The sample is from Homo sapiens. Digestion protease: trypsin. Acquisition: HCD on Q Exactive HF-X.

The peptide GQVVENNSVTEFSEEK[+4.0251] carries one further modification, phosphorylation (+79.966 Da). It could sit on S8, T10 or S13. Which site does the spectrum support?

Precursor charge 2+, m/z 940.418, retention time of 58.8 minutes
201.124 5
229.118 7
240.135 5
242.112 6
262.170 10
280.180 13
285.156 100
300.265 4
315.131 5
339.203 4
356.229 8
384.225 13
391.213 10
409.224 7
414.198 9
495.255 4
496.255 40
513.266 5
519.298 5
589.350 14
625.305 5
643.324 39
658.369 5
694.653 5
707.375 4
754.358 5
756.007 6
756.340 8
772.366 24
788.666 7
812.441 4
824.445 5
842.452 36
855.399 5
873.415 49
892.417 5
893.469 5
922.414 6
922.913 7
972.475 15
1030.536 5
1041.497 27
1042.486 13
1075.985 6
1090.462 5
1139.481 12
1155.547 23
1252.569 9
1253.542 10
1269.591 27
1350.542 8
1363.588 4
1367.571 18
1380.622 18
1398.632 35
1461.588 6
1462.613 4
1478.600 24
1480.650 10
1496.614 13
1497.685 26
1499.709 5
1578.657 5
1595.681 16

The modification sits at S8, so the peptide is GQVVENNS[+79.9663]VTEFSEEK[+4.0251]. y7 at 873.415 and y8 at 972.475: consistent with S8, not with T10. Take y4 at 496.255, y5 at 643.324 and y7 at 873.415: this evidence fits S8 and not S13.

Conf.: secure, 99%
Annotated peaks:
201.124	int. VT
229.118	int. VE
262.170	y2-H2O
280.180	y2
285.156	b3
356.229	a4
384.225	b4
391.213	y3-H2O
409.224	y3
495.255	b5-H2O
496.255	y4
513.266	b5
643.324	y5
754.358	y6-H2O
772.366	y6
855.399	y7-H2O
873.415	y7
972.475	y8
1041.497	y9-H3PO4
1090.462	b10-H2O
1139.481	y9
1155.547	y10-H3PO4
1269.591	y11-H3PO4
1350.542	y11-NH3
1367.571	y11
1398.632	y12-H3PO4
1478.600	y12-H2O
1496.614	y12
1578.657	y13-NH3
1595.681	y13